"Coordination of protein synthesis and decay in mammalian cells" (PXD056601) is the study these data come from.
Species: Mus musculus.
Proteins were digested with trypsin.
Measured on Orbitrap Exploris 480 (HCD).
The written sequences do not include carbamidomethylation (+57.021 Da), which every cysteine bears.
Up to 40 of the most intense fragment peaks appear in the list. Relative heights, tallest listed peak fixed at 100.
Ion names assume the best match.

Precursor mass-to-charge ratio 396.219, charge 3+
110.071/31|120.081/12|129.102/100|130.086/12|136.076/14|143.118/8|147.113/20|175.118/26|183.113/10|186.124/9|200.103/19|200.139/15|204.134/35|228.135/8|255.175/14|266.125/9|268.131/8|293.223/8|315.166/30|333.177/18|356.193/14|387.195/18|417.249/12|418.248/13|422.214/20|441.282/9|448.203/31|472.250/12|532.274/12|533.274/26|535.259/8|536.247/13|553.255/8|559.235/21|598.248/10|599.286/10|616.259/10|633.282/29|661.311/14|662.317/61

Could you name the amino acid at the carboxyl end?
It is lysine (K).

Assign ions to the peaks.
147.113: y1 +K, 204.134: y2 +G, 333.177: y3 +E, 448.203: y4 +D, 633.282: y6 +GQ, 441.282: b4, 129.102: y1-H2O, 130.086: y1-NH3, 186.124: y2-H2O, 315.166: y3-H2O, 559.235: y5-NH3, 616.259: y6-NH3

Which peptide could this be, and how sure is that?
LKAQLGQDEGK
Match probability: 99%
Alternative assignments: -